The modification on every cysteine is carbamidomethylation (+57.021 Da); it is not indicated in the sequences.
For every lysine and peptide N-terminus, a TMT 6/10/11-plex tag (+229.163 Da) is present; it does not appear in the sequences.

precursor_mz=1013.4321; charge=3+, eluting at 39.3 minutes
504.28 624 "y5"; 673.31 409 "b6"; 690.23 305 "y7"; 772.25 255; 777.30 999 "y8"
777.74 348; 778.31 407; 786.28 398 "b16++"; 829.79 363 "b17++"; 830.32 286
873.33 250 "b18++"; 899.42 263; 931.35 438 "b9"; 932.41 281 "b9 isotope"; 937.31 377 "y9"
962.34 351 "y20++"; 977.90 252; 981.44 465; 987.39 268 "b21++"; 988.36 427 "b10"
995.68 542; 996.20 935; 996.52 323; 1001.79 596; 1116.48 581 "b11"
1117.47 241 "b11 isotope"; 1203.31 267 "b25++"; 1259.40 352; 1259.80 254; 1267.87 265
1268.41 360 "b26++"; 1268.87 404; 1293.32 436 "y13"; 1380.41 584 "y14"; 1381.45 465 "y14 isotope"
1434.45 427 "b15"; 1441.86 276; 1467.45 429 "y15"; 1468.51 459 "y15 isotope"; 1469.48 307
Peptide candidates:
- GSGGGQGSNGQGSSSHSSGGNQCSGEGQGSR | 0.90
Theoretical neutral mass: 3037.2727 Da
Error: +0.6 ppm
Intensity explained: 60%
Protein: Insulin receptor substrate 4 (IRS4, O14654)
Protein positions: 500-530
Observed mass: 3037.274 Da
Stretches of unproven order: G1-Q6, G7-N9, G12-S15, G19-N21, G27-R31

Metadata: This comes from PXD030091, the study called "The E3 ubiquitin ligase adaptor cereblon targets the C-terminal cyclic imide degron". Organisms in this study: Homo sapiens and Bos taurus. Conditions of this sample: strain: HEK293T; material: cells. The digesting enzyme was trypsin. Spectra from Orbitrap Fusion Lumos, fragmentation method CID. The fragment scans are low resolution (about ±0.5 m/z).